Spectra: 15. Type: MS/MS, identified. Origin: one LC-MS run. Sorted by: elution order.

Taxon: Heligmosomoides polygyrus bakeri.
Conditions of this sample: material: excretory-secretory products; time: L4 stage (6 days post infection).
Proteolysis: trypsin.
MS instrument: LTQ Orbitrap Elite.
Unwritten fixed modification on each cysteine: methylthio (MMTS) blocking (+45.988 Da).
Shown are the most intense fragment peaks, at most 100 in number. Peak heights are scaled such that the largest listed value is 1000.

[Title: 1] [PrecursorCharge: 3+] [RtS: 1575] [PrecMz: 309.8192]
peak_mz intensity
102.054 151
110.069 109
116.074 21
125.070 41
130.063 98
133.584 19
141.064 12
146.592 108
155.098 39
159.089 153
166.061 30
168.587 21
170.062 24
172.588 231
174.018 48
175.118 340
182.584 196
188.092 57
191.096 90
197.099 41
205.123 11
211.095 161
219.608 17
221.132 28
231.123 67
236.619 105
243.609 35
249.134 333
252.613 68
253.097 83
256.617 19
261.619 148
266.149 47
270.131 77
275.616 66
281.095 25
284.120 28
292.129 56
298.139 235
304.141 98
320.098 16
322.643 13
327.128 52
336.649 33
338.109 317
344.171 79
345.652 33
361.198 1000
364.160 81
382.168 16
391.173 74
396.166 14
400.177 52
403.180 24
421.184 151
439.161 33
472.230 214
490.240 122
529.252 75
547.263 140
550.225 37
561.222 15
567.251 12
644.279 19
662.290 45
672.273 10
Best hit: KHDGEWR
Confidence: 99%
Lower-ranked matches: -
Explained peaks:
imm. E: 102.054
imm. H: 110.069
b2-NH3 2+: 125.070
b2 2+: 133.584
imm. W: 159.089
y2-NH3 2+: 172.588
y1: 175.118
b3-NH3 2+: 182.584
b3 2+: 191.096
b4-NH3 2+: 211.095
b4 2+: 219.608
y3-H2O 2+: 236.619
b2-NH3: 249.134
b5-NH3 2+: 275.616
precursor-NH3 3+: 304.141
y5-H2O 2+: 322.643
y2-NH3: 344.171
y2: 361.198
b3-NH3: 364.160
y6-H2O 2+: 391.173
y6 2+: 400.177
b4-NH3: 421.184
y3-H2O: 472.230
y3: 490.240
y4-H2O: 529.252
y4: 547.263
b5-NH3: 550.225
b5: 567.251
y5-H2O: 644.279
y5: 662.290

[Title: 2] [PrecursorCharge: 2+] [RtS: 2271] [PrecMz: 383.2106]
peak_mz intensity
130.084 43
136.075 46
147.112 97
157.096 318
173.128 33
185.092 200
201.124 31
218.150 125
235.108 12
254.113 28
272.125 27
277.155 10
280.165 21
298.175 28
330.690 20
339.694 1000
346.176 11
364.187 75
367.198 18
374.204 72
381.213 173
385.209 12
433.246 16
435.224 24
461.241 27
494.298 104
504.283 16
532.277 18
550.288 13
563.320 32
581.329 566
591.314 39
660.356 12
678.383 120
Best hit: SPSLYAK
Confidence: 99%
Lower-ranked matches: -
Explained peaks:
y1-NH3: 130.084
imm. Y: 136.075
y1: 147.112
a2: 157.096
b2: 185.092
y2-NH3: 201.124
y2: 218.150
YA internal: 235.108
b3-H2O: 254.113
b3: 272.125
LY internal: 277.155
PSL-H2O internal: 280.165
PSL internal: 298.175
y6-H2O 2+: 330.690
y6 2+: 339.694
y3-NH3: 364.187
b4-H2O: 367.198
precursor-H2O 2+: 374.204
y3: 381.213
b4: 385.209
SLYA internal: 435.224
PSLY internal: 461.241
y4: 494.298
PSLYA internal: 532.277
y5-H2O: 563.320
y5: 581.329
y6: 678.383

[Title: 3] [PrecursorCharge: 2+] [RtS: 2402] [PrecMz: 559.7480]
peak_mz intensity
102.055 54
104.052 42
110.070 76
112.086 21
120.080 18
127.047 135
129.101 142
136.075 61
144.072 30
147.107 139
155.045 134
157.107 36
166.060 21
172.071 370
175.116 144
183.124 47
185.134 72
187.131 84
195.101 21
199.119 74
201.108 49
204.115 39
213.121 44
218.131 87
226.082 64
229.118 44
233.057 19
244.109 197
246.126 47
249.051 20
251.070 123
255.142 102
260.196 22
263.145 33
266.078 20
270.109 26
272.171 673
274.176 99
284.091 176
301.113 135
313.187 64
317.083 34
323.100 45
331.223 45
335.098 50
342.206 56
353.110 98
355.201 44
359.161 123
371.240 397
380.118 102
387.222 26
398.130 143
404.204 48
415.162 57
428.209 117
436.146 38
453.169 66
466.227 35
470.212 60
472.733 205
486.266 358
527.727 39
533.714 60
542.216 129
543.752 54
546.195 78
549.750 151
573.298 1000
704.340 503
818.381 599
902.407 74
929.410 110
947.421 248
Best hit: GNENMSDVPR
Confidence: 99%
Lower-ranked matches: -
Explained peaks:
imm. E: 102.055
imm. M: 104.052
imm. R-NH3: 112.086
b2-NH3: 155.045
y1-H2O: 157.107
b2: 172.071
y1: 175.116
y2-NH3: 255.142
y2: 272.171
b3-NH3: 284.091
b3: 301.113
y3: 371.240
b4-NH3: 398.130
y4: 486.266
b5: 546.195
y5: 573.298
y6: 704.340
y7: 818.381
y8-H2O: 929.410
y8: 947.421

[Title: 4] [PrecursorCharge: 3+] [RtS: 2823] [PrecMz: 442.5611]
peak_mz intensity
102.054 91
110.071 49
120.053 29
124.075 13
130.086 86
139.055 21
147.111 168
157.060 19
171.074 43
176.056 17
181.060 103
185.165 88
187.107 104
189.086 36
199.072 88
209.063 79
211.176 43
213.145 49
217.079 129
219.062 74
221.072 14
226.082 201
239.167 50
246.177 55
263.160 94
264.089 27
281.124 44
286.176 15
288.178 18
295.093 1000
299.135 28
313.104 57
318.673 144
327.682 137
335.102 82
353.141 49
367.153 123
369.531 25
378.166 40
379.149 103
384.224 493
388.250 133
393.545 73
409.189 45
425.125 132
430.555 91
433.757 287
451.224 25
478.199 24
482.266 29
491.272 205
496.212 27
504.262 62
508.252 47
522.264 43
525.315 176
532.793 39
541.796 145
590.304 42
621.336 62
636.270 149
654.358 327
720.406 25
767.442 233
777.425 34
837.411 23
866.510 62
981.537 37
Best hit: ENTDVIEHAAVK
Confidence: 99%
Lower-ranked matches: -
Explained peaks:
a1: 102.054
imm. H: 110.071
y1-NH3: 130.086
y1: 147.111
b2-H2O: 226.082
y5 2+: 263.160
y6-H2O 2+: 318.673
y6 2+: 327.682
y7 2+: 384.224
y8 2+: 433.757
y9-H2O 2+: 482.266
y9 2+: 491.272
y5: 525.315
y10-H2O 2+: 532.793
y10 2+: 541.796
y11-NH3 2+: 590.304
y6: 654.358
y7: 767.442
y8: 866.510
y9: 981.537

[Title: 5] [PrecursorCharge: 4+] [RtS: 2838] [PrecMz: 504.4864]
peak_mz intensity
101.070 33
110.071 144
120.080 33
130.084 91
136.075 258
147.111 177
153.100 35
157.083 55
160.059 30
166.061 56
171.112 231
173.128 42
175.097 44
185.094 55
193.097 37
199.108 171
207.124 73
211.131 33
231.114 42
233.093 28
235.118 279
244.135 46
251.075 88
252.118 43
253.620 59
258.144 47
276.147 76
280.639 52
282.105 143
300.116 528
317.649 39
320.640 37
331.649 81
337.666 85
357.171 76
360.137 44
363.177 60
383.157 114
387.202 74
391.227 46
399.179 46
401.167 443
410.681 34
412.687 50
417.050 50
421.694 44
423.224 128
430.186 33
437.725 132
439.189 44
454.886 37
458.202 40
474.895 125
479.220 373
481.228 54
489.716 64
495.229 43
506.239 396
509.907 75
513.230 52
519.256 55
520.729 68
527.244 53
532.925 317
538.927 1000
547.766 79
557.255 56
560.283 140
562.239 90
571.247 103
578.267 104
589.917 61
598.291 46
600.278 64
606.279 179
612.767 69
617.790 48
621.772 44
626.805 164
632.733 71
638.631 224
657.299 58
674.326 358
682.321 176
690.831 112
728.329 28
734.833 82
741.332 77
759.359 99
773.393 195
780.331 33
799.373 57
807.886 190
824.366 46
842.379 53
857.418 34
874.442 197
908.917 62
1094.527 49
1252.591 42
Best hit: TPSDPHQGTGYTVNHFEK
Confidence: 99%
Lower-ranked matches: -
Explained peaks:
imm. Q: 101.070
imm. H: 110.071
imm. F: 120.080
y1-NH3: 130.084
imm. Y: 136.075
y1: 147.111
a2: 171.112
PS internal: 185.094
b2: 199.108
PH-CO internal: 207.124
PH internal: 235.118
a3: 258.144
y5 2+: 337.666
PHQ internal: 363.177
b4-H2O: 383.157
y6 2+: 387.202
NHF internal: 399.179
b4: 401.167
b8 2+: 410.681
y3: 423.224
y7 2+: 437.725
b10 2+: 489.716
y8 2+: 519.256
y14 3+: 538.927
y9 2+: 547.766
y4: 560.283
b11-H2O 2+: 562.239
b11 2+: 571.247
PHQGTG internal: 578.267
y10 2+: 598.291
y16 3+: 606.279
b12-H2O 2+: 612.767
y11-H2O 2+: 617.790
b12 2+: 621.772
y11 2+: 626.805
y17 3+: 638.631
y5-NH3: 657.299
y5: 674.326
y12-NH3 2+: 682.321
y12 2+: 690.831
b14 2+: 728.329
y13 2+: 759.359
y6: 773.393
y14-NH3 2+: 799.373
y14 2+: 807.886
y7-NH3: 857.418
y7: 874.442
y16 2+: 908.917
y9: 1094.527
y11: 1252.591

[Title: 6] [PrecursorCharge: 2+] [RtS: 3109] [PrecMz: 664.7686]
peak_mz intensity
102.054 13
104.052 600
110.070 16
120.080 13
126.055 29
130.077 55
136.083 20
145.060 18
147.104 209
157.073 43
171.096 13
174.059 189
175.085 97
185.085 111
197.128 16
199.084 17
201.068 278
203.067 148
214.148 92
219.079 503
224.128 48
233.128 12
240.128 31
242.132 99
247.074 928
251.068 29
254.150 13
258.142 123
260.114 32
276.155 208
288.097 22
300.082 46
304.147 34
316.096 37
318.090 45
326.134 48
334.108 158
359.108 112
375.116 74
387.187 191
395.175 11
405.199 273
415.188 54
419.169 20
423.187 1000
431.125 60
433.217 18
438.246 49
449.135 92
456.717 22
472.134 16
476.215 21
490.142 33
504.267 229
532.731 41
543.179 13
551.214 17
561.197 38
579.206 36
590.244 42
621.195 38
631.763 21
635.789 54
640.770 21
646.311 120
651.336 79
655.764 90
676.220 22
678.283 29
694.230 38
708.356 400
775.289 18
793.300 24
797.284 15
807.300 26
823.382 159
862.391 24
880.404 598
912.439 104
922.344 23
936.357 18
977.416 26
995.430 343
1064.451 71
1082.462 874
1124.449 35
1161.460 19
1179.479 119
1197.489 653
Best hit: MDSDGDGFVEEK
Confidence: 99%
Lower-ranked matches: -
Explained peaks:
imm. E: 102.054
imm. M: 104.052
imm. F: 120.080
DS internal: 203.067
a2: 219.079
b2: 247.074
y2-H2O: 258.142
y2: 276.155
DSD-H2O internal: 300.082
b3-H2O: 316.096
DSD internal: 318.090
b3: 334.108
DSDG internal: 375.116
y3-H2O: 387.187
y3: 405.199
b4-H2O: 431.125
b4: 449.135
y4: 504.267
y10-H2O 2+: 532.731
y11-H2O 2+: 590.244
y5: 651.336
precursor-H2O 2+: 655.764
y6: 708.356
y7: 823.382
y8-H2O: 862.391
y8: 880.404
y9-H2O: 977.416
y9: 995.430
y10-H2O: 1064.451
y10: 1082.462
y11-H2O: 1179.479
y11: 1197.489

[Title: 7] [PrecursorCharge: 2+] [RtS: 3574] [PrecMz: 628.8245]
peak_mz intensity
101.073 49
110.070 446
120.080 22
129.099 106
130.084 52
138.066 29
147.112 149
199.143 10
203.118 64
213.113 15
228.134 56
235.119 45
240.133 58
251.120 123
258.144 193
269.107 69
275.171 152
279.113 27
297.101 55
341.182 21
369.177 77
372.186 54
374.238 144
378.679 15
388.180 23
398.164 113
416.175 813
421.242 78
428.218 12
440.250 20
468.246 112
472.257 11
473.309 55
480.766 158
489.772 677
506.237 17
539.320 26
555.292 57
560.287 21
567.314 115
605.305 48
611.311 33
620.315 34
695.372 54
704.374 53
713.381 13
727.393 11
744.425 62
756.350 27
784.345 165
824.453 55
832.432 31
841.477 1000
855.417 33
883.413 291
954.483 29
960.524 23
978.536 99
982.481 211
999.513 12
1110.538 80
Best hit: FMHPDGVVVQK
Confidence: 99%
Lower-ranked matches: -
Explained peaks:
imm. H: 110.070
imm. F: 120.080
y1-NH3: 130.084
y1: 147.112
VV internal: 199.143
VQ internal: 228.134
HP internal: 235.119
a2: 251.120
y2-NH3: 258.144
MH internal: 269.107
y2: 275.171
b2: 279.113
PDGV internal: 369.177
y3: 374.238
a3: 388.180
b3-H2O: 398.164
b3: 416.175
y8 2+: 421.242
PDGVV internal: 468.246
y4: 473.309
y9-H2O 2+: 480.766
y9 2+: 489.772
y10 2+: 555.292
PDGVVV internal: 567.314
precursor-NH3 2+: 620.315
y7-NH3: 727.393
y7: 744.425
a7: 756.350
b7: 784.345
y8-NH3: 824.453
y8: 841.477
a8: 855.417
b8: 883.413
a9: 954.483
y9-H2O: 960.524
y9: 978.536
b9: 982.481
b10: 1110.538

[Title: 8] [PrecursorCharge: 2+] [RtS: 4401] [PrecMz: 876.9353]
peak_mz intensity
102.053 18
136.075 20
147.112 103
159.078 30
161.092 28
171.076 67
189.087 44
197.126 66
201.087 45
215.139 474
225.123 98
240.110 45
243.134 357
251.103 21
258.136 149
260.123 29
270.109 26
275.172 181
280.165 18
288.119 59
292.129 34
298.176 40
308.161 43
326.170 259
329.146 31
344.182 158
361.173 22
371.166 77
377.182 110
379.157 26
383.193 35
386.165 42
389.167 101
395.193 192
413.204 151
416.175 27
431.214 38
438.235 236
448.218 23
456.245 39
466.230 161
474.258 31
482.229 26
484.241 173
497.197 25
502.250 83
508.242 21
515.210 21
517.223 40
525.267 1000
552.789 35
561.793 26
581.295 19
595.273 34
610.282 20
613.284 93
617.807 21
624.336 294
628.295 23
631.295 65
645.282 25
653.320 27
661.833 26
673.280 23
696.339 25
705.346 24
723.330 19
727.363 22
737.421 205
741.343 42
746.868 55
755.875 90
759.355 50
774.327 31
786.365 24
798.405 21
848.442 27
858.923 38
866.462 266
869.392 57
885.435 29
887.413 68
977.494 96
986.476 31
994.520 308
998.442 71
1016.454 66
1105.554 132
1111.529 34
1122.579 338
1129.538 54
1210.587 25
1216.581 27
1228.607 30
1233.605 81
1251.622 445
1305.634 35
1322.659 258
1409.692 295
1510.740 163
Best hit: ELTSAEQQELVSYQK
Confidence: 99%
Lower-ranked matches: -
Explained peaks:
imm. Y: 136.075
y1: 147.112
SA internal: 159.078
TS-CO internal: 161.092
TS-H2O internal: 171.076
TS internal: 189.087
AE internal: 201.087
a2: 215.139
b2-H2O: 225.123
b2: 243.134
SY internal: 251.103
TSA internal: 260.123
SAE-H2O internal: 270.109
y2: 275.172
SAE internal: 288.119
YQ internal: 292.129
b3-H2O: 326.170
AEQ internal: 329.146
b3: 344.182
EQQ internal: 386.165
TSAE internal: 389.167
b4-H2O: 413.204
SAEQ internal: 416.175
b4: 431.214
y3: 438.235
a5: 474.258
b5-H2O: 484.241
b5: 502.250
y4-NH3: 508.242
EQQE internal: 515.210
y4: 525.267
y9-H2O 2+: 552.789
y9 2+: 561.793
b6-H2O: 613.284
y10-NH3 2+: 617.807
y5: 624.336
b6: 631.295
y11-NH3 2+: 653.320
y11 2+: 661.833
y12-H2O 2+: 696.339
y12 2+: 705.346
y6: 737.421
b7-H2O: 741.343
y13-H2O 2+: 746.868
y13 2+: 755.875
b7: 759.355
y7: 866.462
b8-H2O: 869.392
b8: 887.413
y8-NH3: 977.494
y8: 994.520
b9-H2O: 998.442
b9: 1016.454
y9-NH3: 1105.554
b10-H2O: 1111.529
y9: 1122.579
b10: 1129.538
b11-H2O: 1210.587
b11: 1228.607
y10-H2O: 1233.605
y10: 1251.622
y11-NH3: 1305.634
y11: 1322.659
y12: 1409.692
y13: 1510.740

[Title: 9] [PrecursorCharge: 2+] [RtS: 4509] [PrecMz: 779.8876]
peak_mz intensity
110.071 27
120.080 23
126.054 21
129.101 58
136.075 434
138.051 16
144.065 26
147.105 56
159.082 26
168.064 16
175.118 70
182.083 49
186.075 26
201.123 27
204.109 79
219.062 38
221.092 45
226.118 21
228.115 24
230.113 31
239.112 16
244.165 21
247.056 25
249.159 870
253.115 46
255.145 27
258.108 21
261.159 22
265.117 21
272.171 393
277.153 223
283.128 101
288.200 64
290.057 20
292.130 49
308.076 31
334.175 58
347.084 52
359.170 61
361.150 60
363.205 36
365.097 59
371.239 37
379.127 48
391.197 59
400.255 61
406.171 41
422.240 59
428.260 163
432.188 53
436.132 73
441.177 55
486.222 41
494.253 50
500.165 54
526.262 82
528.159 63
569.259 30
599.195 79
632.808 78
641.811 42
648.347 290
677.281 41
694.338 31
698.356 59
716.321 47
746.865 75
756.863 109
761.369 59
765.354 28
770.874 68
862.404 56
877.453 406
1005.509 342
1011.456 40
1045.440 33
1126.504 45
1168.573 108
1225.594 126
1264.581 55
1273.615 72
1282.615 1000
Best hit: YIGGYQTQGYGVPR
Confidence: 99%
Lower-ranked matches: -
Explained peaks:
imm. Y: 136.075
y1: 175.118
GY internal: 221.092
QT internal: 230.113
a2: 249.159
y2-NH3: 255.145
y2: 272.171
b2: 277.153
YQ internal: 292.130
b3: 334.175
a4: 363.205
y3: 371.239
b4: 391.197
GGYQ internal: 406.171
y4: 428.260
y9-H2O 2+: 494.253
y12-H2O 2+: 632.808
y12 2+: 641.811
y6: 648.347
y13 2+: 698.356
b7-H2O: 765.354
precursor-H2O 2+: 770.874
y8: 877.453
y9: 1005.509
y10: 1168.573
y11: 1225.594
y12: 1282.615

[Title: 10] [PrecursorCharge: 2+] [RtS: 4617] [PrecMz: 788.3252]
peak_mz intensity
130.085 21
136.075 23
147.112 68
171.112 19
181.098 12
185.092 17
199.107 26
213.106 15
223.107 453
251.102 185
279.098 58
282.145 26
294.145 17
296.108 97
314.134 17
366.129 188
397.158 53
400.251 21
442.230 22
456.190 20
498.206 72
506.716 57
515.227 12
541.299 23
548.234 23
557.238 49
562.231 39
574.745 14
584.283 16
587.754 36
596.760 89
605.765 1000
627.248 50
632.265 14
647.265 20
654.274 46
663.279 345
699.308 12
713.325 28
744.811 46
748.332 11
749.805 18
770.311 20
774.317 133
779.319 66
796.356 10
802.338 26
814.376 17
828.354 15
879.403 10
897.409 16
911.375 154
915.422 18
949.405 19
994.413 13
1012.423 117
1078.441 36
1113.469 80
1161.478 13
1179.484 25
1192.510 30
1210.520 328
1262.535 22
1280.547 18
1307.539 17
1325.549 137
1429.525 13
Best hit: SYDPTTHFETTCK
Confidence: 99%
Lower-ranked matches: -
Explained peaks:
y1-NH3: 130.085
imm. Y: 136.075
y1: 147.112
PT-CO internal: 171.112
PT-H2O internal: 181.098
PT internal: 199.107
a2: 223.107
b2: 251.102
YD internal: 279.098
y2: 296.108
DPT internal: 314.134
b3: 366.129
y3: 397.158
y7 2+: 456.190
y4: 498.206
y8 2+: 506.716
THFE internal: 515.227
y9-H2O 2+: 548.234
y9 2+: 557.238
PTTHF internal: 584.283
y10-H2O 2+: 596.760
y10 2+: 605.765
y5: 627.248
b6-H2O: 647.265
y11-H2O 2+: 654.274
y11 2+: 663.279
PTTHFE internal: 713.325
y12 2+: 744.811
y6: 774.317
precursor-H2O 2+: 779.319
b7: 802.338
y7: 911.375
b8: 949.405
y8-H2O: 994.413
y8: 1012.423
b9: 1078.441
y9: 1113.469
b10-H2O: 1161.478
b10: 1179.484
y10-H2O: 1192.510
y10: 1210.520
b11-H2O: 1262.535
b11: 1280.547
y11-H2O: 1307.539
y11: 1325.549
b12: 1429.525

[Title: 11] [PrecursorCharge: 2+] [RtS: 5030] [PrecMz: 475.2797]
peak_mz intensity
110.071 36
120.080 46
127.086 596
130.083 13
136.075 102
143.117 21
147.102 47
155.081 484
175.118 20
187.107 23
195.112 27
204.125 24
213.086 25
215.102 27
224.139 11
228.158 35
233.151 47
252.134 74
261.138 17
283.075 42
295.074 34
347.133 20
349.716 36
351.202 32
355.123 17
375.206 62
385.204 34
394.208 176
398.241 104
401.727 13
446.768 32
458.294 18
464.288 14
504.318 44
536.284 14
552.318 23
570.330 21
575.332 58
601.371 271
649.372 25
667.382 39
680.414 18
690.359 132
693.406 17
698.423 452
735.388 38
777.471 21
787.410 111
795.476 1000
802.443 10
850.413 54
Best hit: GPPPPPFLK
Confidence: 99%
Lower-ranked matches: -
Explained peaks:
imm. F: 120.080
a2: 127.086
b2: 155.081
PP internal: 195.112
a3: 224.139
b3: 252.134
y6 2+: 349.716
y7 2+: 398.241
y8 2+: 446.768
y4: 504.318
PPPPF internal: 536.284
PPPFL internal: 552.318
y5: 601.371
PPPPFL internal: 649.372
b7: 690.359
y6: 698.423
y7: 795.476

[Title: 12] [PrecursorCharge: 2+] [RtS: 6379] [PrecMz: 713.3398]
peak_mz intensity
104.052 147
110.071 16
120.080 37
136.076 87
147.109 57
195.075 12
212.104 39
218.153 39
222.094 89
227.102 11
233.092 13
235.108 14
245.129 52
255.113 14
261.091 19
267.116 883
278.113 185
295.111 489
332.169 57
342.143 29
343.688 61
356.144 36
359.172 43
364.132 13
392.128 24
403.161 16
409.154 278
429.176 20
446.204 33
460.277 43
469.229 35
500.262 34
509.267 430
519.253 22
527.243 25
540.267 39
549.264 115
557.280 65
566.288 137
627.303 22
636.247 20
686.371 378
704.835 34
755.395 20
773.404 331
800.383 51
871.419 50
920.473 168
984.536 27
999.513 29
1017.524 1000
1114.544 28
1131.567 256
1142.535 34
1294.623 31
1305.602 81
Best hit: MYNPFSPEELAK
Confidence: 99%
Lower-ranked matches: -
Explained peaks:
imm. M: 104.052
imm. F: 120.080
imm. Y: 136.076
NP internal: 212.104
y2: 218.153
PE internal: 227.102
FS internal: 235.108
PF internal: 245.129
a2: 267.116
YN internal: 278.113
b2: 295.111
y6 2+: 343.688
PEE internal: 356.144
NPF internal: 359.172
b3-NH3: 392.128
b3: 409.154
NPFS internal: 446.204
y4: 460.277
PEEL internal: 469.229
y9-H2O 2+: 500.262
y9 2+: 509.267
PEELA internal: 540.267
y10-H2O 2+: 557.280
y10 2+: 566.288
b5-NH3: 636.247
y6: 686.371
y7-H2O: 755.395
y7: 773.404
y8: 920.473
y9-H2O: 999.513
y9: 1017.524
y10-NH3: 1114.544
y10: 1131.567
y11: 1294.623

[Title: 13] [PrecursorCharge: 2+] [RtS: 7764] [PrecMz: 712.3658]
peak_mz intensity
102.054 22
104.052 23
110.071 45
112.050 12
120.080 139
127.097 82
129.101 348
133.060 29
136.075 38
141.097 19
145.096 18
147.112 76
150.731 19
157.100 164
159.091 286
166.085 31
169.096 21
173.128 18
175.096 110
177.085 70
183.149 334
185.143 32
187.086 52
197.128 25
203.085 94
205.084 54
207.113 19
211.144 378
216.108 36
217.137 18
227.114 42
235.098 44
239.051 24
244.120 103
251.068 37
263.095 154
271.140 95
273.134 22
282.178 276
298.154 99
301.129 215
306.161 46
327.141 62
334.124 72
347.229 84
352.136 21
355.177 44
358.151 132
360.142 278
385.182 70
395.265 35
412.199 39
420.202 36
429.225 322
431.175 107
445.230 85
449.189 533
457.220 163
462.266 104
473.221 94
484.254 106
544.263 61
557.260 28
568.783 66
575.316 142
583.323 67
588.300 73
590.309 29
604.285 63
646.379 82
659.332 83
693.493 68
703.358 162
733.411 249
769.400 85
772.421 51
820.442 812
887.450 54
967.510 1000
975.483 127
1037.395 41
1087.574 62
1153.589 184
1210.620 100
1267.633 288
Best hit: GVGGWFSSALDTVK
Confidence: 99%
Lower-ranked matches: -
Explained peaks:
imm. F: 120.080
a2: 129.101
y1: 147.112
b2: 157.100
imm. W: 159.091
b4: 271.140
GGW internal: 301.129
y3: 347.229
a5: 429.225
y4-NH3: 445.230
b5: 457.220
y9 2+: 484.254
y10-NH3 2+: 568.783
b6: 604.285
y6: 646.379
precursor-H2O 2+: 703.358
y7: 733.411
y8: 820.442
y9: 967.510
y10: 1153.589
y11: 1210.620
y12: 1267.633

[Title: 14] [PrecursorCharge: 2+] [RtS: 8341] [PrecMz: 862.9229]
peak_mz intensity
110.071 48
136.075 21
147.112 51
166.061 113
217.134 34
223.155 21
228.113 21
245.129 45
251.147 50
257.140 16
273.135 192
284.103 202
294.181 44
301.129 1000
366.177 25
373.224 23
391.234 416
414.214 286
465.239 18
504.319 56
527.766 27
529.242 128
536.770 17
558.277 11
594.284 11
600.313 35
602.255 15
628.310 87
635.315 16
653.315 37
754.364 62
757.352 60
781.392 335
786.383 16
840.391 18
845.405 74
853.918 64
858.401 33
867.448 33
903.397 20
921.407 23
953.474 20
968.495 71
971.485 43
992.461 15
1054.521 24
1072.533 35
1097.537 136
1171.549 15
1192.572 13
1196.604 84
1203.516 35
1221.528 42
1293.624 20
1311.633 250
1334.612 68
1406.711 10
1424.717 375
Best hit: YHLDVETLTCLPFK
Confidence: 99%
Lower-ranked matches: -
Explained peaks:
imm. H: 110.071
imm. Y: 136.075
y1: 147.112
PF-CO internal: 217.134
PF internal: 245.129
a2: 273.135
y2: 294.181
b2: 301.129
HLD internal: 366.177
y3-H2O: 373.224
y3: 391.234
b3: 414.214
y4: 504.319
b9-H2O 2+: 527.766
b4: 529.242
b9 2+: 536.770
a5: 600.313
b5: 628.310
y5: 653.315
y6: 754.364
b6: 757.352
y13 2+: 781.392
b7-H2O: 840.391
precursor-H2O 2+: 853.918
b7: 858.401
y7: 867.448
b8-H2O: 953.474
y8: 968.495
b8: 971.485
b9-H2O: 1054.521
b9: 1072.533
y9: 1097.537
y10: 1196.604
b10-H2O: 1203.516
b10: 1221.528
y11-H2O: 1293.624
y11: 1311.633
b11: 1334.612
y12-H2O: 1406.711
y12: 1424.717

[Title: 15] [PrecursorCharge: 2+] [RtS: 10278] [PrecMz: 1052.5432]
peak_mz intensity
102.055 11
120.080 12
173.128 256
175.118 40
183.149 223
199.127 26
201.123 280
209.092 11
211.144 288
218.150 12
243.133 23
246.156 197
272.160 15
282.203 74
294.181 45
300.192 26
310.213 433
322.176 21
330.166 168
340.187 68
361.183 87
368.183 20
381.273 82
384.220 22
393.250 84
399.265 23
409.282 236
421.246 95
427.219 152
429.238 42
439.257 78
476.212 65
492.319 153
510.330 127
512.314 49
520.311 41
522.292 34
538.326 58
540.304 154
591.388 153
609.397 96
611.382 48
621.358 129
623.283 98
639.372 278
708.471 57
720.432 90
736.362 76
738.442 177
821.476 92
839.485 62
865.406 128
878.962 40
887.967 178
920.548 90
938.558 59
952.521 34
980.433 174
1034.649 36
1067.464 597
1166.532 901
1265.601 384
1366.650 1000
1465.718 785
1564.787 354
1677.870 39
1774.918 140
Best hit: SIEPIVVTVVSDELFDDAR
Confidence: 99%
Lower-ranked matches: -
Explained peaks:
imm. E: 102.055
imm. F: 120.080
a2: 173.128
y1: 175.118
PI-CO internal: 183.149
b2: 201.123
PI internal: 211.144
IE internal: 243.133
y2: 246.156
VVT internal: 300.192
PIV internal: 310.213
IEP-H2O internal: 322.176
b3: 330.166
IEP internal: 340.187
y3: 361.183
PIVV internal: 409.282
b4: 427.219
EPIV internal: 439.257
y4: 476.212
PIVVT internal: 510.330
b5-H2O: 522.292
b5: 540.304
PIVVTV internal: 609.397
b6-H2O: 621.358
y5: 623.283
b6: 639.372
b7-H2O: 720.432
y6: 736.362
b7: 738.442
b8-H2O: 821.476
b8: 839.485
y7: 865.406
y16-H2O 2+: 878.962
y16 2+: 887.967
b9-H2O: 920.548
b9: 938.558
y8: 980.433
y9: 1067.464
y10: 1166.532
y11: 1265.601
y12: 1366.650
y13: 1465.718
y14: 1564.787
y15: 1677.870
y16: 1774.918